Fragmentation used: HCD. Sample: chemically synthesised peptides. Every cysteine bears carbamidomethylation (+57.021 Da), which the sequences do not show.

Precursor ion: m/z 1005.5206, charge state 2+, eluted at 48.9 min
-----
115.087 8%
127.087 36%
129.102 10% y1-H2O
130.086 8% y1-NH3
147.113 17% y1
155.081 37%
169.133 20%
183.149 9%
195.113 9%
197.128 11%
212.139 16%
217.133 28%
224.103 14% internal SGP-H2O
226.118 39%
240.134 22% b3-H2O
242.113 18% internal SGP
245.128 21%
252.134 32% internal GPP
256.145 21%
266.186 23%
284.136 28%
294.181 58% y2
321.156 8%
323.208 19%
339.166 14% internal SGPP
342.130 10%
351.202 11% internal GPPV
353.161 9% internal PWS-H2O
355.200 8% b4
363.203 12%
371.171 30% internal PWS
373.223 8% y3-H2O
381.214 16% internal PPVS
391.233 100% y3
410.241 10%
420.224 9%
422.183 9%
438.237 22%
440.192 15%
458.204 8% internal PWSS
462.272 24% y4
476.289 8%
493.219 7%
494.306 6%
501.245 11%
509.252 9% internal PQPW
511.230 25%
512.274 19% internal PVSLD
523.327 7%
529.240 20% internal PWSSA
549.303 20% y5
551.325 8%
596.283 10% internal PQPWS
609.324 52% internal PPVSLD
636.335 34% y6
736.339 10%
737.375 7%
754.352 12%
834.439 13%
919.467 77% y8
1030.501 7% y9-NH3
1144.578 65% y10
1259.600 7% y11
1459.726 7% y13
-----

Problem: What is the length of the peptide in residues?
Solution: 19 amino acid residues.

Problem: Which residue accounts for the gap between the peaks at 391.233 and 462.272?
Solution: The gap amounts to 71.039; the matching residue is alanine (A) at residue mass 71.037.

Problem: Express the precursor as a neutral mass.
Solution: Taking the proton mass 1.00728 off the m/z and then multiplying by 2 gives 2009.027 Da.

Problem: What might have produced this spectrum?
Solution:
1. ISGPPVSLDPQPWSSAPFK	confident

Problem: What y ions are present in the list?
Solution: y1, y2, y3, y4, y5, y6, y8, y10, y11 and y13.

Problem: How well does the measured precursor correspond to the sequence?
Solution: The theoretical m/z is 1005.5202, which gives an error of +0.4 ppm.

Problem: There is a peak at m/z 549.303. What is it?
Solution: m/z: 549.303 | Ion: y5 | Description: the last 5 residues (SAPFK), charge 1+

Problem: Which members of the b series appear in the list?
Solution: b4.